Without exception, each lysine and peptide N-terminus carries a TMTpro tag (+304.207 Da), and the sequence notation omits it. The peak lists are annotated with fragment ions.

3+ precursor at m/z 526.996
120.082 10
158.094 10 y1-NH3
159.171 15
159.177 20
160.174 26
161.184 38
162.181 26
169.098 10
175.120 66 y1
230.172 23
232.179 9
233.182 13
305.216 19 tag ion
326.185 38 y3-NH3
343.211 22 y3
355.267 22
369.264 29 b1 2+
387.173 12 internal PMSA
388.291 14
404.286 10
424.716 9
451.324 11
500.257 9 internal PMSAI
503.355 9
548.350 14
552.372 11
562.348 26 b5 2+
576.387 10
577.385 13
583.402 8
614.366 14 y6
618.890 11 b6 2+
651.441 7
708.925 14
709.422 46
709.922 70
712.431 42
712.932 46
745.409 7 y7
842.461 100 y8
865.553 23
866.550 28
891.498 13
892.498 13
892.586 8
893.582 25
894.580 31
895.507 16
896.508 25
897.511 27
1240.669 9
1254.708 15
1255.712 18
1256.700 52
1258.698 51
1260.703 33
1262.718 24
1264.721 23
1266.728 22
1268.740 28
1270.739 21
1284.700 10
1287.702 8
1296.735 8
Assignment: KPMSAIPAR
Posterior probability: 99%
Calculated mass: 1577.9573 Da | Matched intensity: 25% | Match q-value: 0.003 | Organism: Mus musculus | Neutral mass: 1577.966 Da | Order taken from the database: S4-A5, P7-A8

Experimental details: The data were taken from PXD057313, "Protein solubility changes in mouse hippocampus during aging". Sample species: Mus musculus. Recorded for this sample: run type: fraction series; material: hippocampus; fraction: 15. Peptides were generated by digestion with trypsin. Fragmentation was carried out by HCD, with Orbitrap Exploris 480 as the instrument.